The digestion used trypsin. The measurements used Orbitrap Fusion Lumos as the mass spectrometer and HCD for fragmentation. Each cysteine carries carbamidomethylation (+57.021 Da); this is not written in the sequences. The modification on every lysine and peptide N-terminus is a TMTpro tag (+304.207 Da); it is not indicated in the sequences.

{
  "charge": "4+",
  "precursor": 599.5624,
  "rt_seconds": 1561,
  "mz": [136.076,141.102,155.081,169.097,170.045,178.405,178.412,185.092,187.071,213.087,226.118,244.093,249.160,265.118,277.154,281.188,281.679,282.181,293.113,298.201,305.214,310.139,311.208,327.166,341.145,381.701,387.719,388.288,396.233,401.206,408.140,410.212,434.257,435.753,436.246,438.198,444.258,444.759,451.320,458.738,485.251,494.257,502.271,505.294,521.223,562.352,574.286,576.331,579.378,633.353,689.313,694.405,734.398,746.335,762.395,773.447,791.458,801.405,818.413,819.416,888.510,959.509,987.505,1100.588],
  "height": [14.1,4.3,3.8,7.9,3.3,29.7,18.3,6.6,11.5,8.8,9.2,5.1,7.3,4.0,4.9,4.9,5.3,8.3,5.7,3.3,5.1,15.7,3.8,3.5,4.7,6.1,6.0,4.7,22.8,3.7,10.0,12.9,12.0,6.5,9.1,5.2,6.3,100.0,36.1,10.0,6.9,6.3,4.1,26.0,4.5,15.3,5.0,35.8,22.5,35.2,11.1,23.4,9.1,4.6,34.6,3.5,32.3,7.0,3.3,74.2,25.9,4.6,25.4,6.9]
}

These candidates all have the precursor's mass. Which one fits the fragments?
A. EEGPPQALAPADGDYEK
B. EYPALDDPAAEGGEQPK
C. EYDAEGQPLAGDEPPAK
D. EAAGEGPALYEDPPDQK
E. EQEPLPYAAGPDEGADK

The answer is EAAGEGPALYEDPPDQK, option D. Number of matched b and y ions: 2 for A, 2 for B, 2 for C, 16 for D and 3 for E.

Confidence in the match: 99%
Fragment assignments:
- 136.08: Imm-Y
- 141.10: internal-PA-CO
- 155.08: internal-GP
- 169.10: internal-PA
- 185.09: internal-DP-CO
- 187.07: internal-GE
- 213.09: internal-DP
- 226.12: internal-GPA
- 244.09: internal-DQ
- 249.16: internal-LY-CO
- 265.12: internal-YE-CO
- 277.15: internal-LY
- 281.68: y2-NH3^2
- 282.18: internal-PAL
- 293.11: internal-YE
- 305.21: cleaved tag
- 310.14: internal-DPP
- 341.15: internal-PDQ
- 387.72: y4-NH3^2
- 396.23: y4^2
- 408.14: internal-YED
- 434.26: b1
- 435.75: y5-H2O^2
- 436.25: y5-NH3^2
- 438.20: internal-PPDQ
- 444.76: y5^2
- 451.32: y1
- 502.27: y6^2
- 505.29: b2
- 521.22: internal-LYED
- 562.35: y2-NH3
- 574.29: internal-PALYE
- 576.33: b3
- 579.38: y2
- 633.35: b4
- 689.31: internal-PALYED
- 694.41: y3
- 734.40: a5
- 762.40: b5
- 773.45: y4-H2O
- 791.46: y4
- 801.41: b6-H2O
- 819.42: b6
- 888.51: y5
- 959.51: a8
- 987.51: b8
- 1100.59: b9